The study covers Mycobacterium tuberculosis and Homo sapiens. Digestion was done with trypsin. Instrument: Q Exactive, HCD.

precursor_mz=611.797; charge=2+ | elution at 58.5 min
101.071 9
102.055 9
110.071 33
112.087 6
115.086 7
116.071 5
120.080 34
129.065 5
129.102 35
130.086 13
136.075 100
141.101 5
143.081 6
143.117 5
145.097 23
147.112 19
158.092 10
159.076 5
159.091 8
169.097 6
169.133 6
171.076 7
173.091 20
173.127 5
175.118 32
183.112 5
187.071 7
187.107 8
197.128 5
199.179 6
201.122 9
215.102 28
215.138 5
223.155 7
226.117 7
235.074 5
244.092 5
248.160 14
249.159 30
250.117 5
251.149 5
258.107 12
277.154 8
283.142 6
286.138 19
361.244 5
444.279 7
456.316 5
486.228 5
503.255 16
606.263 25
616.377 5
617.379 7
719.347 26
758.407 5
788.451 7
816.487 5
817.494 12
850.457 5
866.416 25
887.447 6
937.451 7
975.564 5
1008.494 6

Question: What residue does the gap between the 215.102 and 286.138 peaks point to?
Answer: Gap of 71.036 observed, consistent with residue mass 71.037 for alanine (A).

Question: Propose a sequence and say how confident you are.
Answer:
#1 VDAAFICPGSSR [near certain, 99%]

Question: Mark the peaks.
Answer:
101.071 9 unassigned
102.055 9 unassigned
110.071 33 unassigned
112.087 6 Imm-R-NH3
115.086 7 unassigned
116.071 5 unassigned
120.080 34 Imm-F
129.065 5 unassigned
129.102 35 unassigned
130.086 13 unassigned
136.075 100 unassigned
141.101 5 unassigned
143.081 6 unassigned
143.117 5 unassigned
145.097 23 unassigned
147.112 19 unassigned
158.092 10 y1-NH3
159.076 5 unassigned
159.091 8 unassigned
169.097 6 unassigned
169.133 6 unassigned
171.076 7 unassigned
173.091 20 unassigned
173.127 5 unassigned
175.118 32 y1
183.112 5 unassigned
187.071 7 unassigned
187.107 8 a2
197.128 5 unassigned
199.179 6 unassigned
201.122 9 unassigned
215.102 28 b2
215.138 5 unassigned
223.155 7 unassigned
226.117 7 unassigned
235.074 5 unassigned
244.092 5 unassigned
248.160 14 unassigned
249.159 30 unassigned
250.117 5 unassigned
251.149 5 unassigned
258.107 12 internal DAA
277.154 8 unassigned
283.142 6 unassigned
286.138 19 b3
361.244 5 unassigned
444.279 7 unassigned
456.316 5 unassigned
486.228 5 b5-H2O
503.255 16 y5
606.263 25 y6
616.377 5 unassigned
617.379 7 unassigned
719.347 26 y7
758.407 5 unassigned
788.451 7 unassigned
816.487 5 unassigned
817.494 12 unassigned
850.457 5 unassigned
866.416 25 y8
887.447 6 unassigned
937.451 7 y9
975.564 5 unassigned
1008.494 6 y10